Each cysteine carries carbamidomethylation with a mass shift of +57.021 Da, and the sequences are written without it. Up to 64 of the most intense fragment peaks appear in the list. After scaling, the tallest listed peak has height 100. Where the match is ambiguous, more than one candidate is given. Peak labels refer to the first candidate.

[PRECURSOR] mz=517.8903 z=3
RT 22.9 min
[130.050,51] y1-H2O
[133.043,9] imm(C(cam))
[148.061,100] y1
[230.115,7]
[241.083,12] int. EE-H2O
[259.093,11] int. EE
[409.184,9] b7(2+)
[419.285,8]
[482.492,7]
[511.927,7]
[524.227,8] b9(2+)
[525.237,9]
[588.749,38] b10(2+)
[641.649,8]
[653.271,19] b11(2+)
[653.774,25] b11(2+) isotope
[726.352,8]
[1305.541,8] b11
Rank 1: DKRAGECTEEEVE 90%
Modifications: only the fixed ones; Matched intensity: 84%; Backbone bonds with an ion: 5 of 12; Species: Trichoplusia ni; Measured neutral mass: 1550.649 Da

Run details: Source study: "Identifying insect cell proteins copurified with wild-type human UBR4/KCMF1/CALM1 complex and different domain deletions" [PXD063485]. Sample organism: Trichoplusia ni. The sample: strain: High Five cells; material: purified recombinant human UBR4/KCMF1/CALM1 complex with copurified insect proteins; extract: HisTrap affinity and size-exclusion purification. For digestion, Asp-N was used. Note that the data were acquired on Orbitrap Exploris 480 with HCD fragmentation.